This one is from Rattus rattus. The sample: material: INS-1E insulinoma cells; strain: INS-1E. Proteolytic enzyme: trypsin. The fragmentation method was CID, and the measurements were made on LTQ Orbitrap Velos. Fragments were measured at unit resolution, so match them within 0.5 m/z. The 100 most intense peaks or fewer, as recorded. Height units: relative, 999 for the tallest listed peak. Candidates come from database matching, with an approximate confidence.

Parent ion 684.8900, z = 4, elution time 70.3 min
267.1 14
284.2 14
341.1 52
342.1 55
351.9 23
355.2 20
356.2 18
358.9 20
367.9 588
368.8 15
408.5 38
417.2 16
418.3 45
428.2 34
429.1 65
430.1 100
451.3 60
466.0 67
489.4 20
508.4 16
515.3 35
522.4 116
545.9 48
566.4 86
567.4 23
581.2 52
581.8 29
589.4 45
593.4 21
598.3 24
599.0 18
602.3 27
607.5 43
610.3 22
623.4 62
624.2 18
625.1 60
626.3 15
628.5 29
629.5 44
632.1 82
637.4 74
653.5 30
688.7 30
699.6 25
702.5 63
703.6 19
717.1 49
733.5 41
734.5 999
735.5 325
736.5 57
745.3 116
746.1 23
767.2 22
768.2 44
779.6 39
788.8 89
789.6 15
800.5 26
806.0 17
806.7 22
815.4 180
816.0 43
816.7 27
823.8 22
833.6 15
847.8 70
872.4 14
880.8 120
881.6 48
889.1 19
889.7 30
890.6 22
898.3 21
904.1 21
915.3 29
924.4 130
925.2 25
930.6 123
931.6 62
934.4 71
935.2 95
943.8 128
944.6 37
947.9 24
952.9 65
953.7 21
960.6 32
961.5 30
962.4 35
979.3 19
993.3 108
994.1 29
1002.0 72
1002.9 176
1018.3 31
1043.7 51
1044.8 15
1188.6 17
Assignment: (+304.21)-IGNILDLC(+57.02)TALSALSGVPADK(+304.21)
Certainty: 99%
Mods: an iTRAQ 8-plex tag on the N-terminus, carbamidomethylation on C8 and an iTRAQ 8-plex tag on K21
Molecular formula: C106[13C]14H206N30[15N]2O37S
Matched intensity: 55%
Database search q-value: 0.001
Measured neutral mass: 2735.531 Da
What each peak is: 734.5 [y4], 367.9 [y4^2+], 735.5 [y4 M+1], 924.4 [b15^2+], 943.8 [b16-18^2+], 930.6 [b6], 880.8 [b14^2+], 745.3 [b11^2+], 522.4 [b7^2+], 993.3 [b17-18^2+], 788.8 [b12^2+], 566.4 [y2], 637.4 [y3], 702.5 [b4], 931.6 [b6 M+1], 451.3 [y1], 1043.7 [b7], 717.1 [y12^2+], 418.3 [b1], 589.4 [b3], 960.6 [y7-17], 567.4 [y2 M+1], 904.1 [y15^2+], 703.6 [b4 M+1], 1044.8 [b7 M+1]